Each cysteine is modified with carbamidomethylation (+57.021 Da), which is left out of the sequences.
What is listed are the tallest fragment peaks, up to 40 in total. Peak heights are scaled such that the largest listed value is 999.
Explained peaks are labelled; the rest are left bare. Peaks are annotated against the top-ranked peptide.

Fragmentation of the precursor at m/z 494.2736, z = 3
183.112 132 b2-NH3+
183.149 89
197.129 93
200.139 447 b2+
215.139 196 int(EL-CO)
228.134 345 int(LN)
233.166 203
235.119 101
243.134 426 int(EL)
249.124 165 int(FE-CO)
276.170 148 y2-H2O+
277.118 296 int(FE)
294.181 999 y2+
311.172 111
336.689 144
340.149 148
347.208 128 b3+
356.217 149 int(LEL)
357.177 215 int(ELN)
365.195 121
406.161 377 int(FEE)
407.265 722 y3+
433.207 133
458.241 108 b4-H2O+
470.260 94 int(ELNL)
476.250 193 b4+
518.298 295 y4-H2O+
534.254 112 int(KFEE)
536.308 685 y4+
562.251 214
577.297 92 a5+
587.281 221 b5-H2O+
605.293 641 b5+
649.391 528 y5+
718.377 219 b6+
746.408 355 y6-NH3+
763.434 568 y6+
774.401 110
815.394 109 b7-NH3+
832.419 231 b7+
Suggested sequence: AKFEELNLELFK (firm)
Mods: none | Elemental formula: C70H109N15O20 | Mass error: +1.1 ppm | Source protein: Endoplasmic reticulum chaperone BIP (EHI_199590, C4M770) | Protein's organism: Entamoeba histolytica | Neutral mass: 1479.799 Da | Residues whose order the peaks leave open: A1-K2, F11-K12

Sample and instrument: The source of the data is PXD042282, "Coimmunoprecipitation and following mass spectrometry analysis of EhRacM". Organism(s): Entamoeba histolytica HM-1:IMSS. Sample conditions: strain: HM-1:IMSS; material: trophozoites; genotype: empty vector (pEhEx-HA mock); treatment: DSP crosslinking; medium: BIS medium; extract: anti-HA co-immunoprecipitation eluate. The enzyme used for digestion was trypsin. MS instrument: Orbitrap Fusion Lumos.